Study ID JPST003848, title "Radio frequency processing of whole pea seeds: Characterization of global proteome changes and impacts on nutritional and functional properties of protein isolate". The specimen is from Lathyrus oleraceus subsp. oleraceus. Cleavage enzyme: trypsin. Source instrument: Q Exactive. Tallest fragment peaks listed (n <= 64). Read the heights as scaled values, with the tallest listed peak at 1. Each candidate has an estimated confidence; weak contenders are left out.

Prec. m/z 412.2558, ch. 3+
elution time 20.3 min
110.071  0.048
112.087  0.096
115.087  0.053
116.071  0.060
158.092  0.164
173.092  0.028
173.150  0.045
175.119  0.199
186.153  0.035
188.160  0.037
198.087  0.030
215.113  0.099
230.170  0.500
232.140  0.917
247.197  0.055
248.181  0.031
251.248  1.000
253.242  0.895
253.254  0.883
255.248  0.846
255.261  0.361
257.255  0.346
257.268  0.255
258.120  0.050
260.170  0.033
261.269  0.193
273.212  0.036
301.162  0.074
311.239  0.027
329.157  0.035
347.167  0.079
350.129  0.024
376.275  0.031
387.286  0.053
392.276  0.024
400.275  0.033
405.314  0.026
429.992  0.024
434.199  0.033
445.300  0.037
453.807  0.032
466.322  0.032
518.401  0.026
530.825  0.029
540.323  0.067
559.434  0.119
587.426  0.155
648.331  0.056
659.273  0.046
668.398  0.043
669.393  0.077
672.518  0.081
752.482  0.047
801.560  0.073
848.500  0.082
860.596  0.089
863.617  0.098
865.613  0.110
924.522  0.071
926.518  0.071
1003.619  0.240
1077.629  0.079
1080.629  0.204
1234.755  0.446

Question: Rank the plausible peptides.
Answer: [+229.1629]-K[+229.1629]ITSN[+0.9840]GR
Estimated confidence: 99%
Not ruled out: none found

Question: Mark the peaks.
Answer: {"y2": 232.140, "whole tag": 230.170, "parent": 1234.755, "b5": 1003.619, "y1": 175.119, "y1-17": 158.092, "b1": 587.426, "a1": 559.434, "y2-17": 215.113, "immonium R-17": 112.087, "a2": 672.518, "y3": 347.167, "b3": 801.560, "y6": 648.331, "y3-18": 329.157, "y4": 434.199, "b6^2+": 530.825, "b3-18^2+": 392.276}

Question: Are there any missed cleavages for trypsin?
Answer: missed=1; after K1.

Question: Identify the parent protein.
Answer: Protein component of the small (40S) ribosomal subunit (KIW84_056181, A0A9D4WYM3, Pisum sativum), residues 123 to 129.